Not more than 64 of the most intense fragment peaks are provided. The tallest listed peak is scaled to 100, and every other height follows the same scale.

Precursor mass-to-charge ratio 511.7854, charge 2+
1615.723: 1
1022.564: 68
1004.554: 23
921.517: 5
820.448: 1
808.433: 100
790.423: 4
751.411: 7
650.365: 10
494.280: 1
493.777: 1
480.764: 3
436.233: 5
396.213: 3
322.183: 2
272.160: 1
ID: TLGTK[hydroxyisobutyryl]NFR
Assignment confidence: fairly confident, 90%
Formula: C45H75N13O14
Precursor error: +0.6 ppm
Protein: Actin-related protein 10 (Actr10, Q9QZB7)
Observed mass: 1021.556 Da
Assigned peaks:
y2	322.18
y3	436.23
y4	650.37
y5	751.41
y6	808.43
y7	921.52
b3	272.16
y6-H2O	790.42
precursor	1022.56

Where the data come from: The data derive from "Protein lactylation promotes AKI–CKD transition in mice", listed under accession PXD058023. The sample was taken from Mus musculus. Digested with trypsin. What were the spectra measured on? timsTOF Pro. Fragments with a clear isotope pattern were recalculated as singly charged ions.